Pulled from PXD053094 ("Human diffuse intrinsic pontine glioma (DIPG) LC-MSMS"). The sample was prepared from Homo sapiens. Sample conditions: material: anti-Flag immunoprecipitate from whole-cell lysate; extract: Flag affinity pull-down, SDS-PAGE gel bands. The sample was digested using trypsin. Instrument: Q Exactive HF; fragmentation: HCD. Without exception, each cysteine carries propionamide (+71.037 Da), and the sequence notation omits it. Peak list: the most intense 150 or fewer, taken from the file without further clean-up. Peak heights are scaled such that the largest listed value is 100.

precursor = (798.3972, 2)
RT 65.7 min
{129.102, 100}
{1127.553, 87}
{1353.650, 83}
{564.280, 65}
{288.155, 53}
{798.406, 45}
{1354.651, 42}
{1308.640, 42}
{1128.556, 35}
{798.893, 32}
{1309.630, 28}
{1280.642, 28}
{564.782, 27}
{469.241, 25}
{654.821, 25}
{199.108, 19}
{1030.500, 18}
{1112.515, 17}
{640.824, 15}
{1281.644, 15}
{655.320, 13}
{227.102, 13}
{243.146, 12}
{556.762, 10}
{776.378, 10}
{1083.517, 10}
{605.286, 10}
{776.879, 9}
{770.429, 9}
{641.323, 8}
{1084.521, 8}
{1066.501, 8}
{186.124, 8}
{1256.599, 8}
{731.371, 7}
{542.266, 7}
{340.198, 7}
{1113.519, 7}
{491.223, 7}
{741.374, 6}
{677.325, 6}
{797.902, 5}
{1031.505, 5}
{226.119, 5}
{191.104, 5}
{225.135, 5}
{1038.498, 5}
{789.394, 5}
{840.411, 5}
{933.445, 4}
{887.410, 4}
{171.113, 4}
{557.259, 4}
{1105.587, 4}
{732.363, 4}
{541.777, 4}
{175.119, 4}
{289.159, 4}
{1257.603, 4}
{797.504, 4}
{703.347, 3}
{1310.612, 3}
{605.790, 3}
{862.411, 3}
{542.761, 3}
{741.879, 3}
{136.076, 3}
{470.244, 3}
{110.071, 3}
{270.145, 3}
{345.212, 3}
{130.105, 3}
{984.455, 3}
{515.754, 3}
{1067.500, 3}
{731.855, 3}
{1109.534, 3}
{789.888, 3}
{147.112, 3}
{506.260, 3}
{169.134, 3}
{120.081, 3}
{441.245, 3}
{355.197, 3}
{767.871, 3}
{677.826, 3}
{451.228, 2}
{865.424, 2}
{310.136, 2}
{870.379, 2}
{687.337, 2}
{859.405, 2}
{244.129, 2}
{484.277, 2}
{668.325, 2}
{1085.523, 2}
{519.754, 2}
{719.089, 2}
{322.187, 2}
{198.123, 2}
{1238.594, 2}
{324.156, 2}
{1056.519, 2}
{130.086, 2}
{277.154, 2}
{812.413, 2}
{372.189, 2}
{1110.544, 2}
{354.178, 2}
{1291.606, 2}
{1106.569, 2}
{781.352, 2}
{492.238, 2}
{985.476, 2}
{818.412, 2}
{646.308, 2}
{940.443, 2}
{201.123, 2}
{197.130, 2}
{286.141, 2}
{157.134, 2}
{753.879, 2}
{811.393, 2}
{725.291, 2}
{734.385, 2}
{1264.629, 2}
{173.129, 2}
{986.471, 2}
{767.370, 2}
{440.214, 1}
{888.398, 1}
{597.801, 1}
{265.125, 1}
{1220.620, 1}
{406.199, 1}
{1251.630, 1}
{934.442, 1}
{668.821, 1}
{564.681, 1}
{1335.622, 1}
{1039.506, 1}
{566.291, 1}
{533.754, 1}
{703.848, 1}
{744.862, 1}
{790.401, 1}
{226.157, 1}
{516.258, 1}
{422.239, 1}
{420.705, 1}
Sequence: unassigned
Neutral mass: 1594.780 Da